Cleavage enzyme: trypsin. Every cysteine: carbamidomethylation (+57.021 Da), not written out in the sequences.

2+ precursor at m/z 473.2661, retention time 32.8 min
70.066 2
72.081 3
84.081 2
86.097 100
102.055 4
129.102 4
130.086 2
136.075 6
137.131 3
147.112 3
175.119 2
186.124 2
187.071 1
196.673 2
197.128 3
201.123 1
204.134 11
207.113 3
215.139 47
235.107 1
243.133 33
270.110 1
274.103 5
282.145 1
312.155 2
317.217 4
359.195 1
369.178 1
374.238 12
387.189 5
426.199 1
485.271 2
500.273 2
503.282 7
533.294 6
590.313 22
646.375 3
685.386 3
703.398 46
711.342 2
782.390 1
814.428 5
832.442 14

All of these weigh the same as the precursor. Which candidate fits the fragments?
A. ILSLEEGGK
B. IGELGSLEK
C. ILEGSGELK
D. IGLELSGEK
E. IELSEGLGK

E - IELSEGLGK. Count the b and y ions that match: 4 for A, 4 for B, 5 for C, 3 for D and 9 for E.

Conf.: 99%
Marked peaks:
ion	m/z
immonium L/I	86.10
a(2)	215.14
y(7)	703.40
b(2)	243.13
y(6)	590.31
y(8)	832.44
y(4)	374.24
y(2)	204.13
y(5)	503.28
y(8)-H2O	814.43
internal LSEG	387.19
internal SEG	274.10
y(3)	317.22
immonium E	102.06
y(1)-H2O	129.10
y(1)	147.11
y(7)-H2O	685.39
immonium K-NH3	84.08
y(1)-NH3	130.09
y(2)-H2O	186.12
y(5)-H2O	485.27
internal LS	201.12
internal EG	187.07